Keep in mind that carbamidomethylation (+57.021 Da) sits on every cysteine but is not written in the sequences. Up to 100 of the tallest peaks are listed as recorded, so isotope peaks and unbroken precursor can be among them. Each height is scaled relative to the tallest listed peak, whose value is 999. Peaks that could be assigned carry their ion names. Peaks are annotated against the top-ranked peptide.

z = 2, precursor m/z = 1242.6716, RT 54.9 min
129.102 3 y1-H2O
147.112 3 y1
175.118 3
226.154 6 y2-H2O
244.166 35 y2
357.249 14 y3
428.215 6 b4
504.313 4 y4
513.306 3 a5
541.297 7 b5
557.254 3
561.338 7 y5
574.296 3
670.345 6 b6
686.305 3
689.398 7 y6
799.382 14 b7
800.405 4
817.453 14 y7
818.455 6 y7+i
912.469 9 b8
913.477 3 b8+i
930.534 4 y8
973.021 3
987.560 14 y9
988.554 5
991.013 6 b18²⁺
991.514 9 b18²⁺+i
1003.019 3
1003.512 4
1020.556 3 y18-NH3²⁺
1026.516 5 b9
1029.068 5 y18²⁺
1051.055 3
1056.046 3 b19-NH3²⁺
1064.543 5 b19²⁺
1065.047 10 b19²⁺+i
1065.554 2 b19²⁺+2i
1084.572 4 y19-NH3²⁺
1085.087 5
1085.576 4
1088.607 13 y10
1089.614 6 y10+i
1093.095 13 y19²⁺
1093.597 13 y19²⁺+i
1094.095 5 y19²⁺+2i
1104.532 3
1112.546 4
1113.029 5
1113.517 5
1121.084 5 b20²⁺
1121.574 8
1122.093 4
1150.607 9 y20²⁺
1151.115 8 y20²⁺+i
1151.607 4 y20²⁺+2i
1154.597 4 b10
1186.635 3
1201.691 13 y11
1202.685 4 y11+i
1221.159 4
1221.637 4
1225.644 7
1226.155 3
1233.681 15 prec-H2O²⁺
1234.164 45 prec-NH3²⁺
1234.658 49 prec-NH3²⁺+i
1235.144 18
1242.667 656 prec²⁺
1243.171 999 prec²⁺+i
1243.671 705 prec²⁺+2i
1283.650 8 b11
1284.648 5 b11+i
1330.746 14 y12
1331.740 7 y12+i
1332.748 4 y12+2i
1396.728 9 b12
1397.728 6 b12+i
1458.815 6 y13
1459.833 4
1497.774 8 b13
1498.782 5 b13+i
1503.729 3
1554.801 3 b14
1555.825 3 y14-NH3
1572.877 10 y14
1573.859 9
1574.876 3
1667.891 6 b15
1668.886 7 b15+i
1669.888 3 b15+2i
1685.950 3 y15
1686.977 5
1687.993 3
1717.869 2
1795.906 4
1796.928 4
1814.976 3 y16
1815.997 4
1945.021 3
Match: IADQLEELNKELTGIQQGFLPK (secure, 99%)
Mods: none
Precursor error: +0.6 ppm
Cleavages seen: 20 of 21
Observed mass: 2483.329 Da

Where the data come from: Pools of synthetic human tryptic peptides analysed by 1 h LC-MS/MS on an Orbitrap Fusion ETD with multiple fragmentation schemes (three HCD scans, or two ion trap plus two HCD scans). Conditions of this sample: run type: standard. Tandem mass spectra were obtained by HCD. The peptides are synthetic standards.